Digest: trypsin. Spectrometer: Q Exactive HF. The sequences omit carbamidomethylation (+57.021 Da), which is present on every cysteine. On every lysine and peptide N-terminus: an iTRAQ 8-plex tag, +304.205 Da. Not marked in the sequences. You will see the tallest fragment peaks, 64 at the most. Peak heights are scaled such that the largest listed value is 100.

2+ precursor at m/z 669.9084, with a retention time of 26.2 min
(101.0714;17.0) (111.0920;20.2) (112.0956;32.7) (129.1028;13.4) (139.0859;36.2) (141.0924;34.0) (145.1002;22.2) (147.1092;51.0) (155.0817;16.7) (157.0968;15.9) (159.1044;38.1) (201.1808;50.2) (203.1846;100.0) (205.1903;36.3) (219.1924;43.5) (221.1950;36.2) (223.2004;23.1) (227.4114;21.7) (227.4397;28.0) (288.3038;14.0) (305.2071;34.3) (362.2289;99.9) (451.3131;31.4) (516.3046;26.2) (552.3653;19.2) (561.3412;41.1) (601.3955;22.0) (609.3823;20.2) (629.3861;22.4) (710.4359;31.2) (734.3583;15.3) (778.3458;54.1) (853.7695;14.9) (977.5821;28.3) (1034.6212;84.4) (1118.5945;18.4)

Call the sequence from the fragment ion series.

Since the precursor at m/z 669.9084 has charge 2+, its neutral mass is 1337.802 Da.

y ions read from the C-terminal end; the starting point is water plus a proton (19.018):
y1 451.3131: +432.2953 = K(+304.21)
y2 552.3653: +101.0522 = T
y3 609.3823: +57.0170 = G
y4 710.4359: +101.0536 = T
y ion 977.5821: +267.1462 = an unresolved gap
Remainder from the last y ion to MH+: 361.23 = G with the terminal +304.21

The b ladder begins at 1.007 (a proton) and is read from the N-terminus:
b1 362.2289: +361.2216 = G with the terminal +304.21
b3 516.3046: +154.0757 = maybe G + P; order not shown
b4 629.3861: +113.0815 = L/I

The steps fix G<154.0757>LTGTK, where a mass stands for residues that they leave open. Leu and Ile weigh the same, so both are written L.

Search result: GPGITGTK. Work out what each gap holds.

The gap of 154.0757 is PG, calculated 154.074.
Peptide mass: 1337.813 Da (calculated).

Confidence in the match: confident
Identified fragments: cleaved tag = 305.21, b_1 = 362.23, y_1 = 451.31, b_3 = 516.30, y_2 = 552.37, a_4 = 601.40, y_3 = 609.38, b_4 = 629.39, y_4 = 710.44, y_7 = 977.58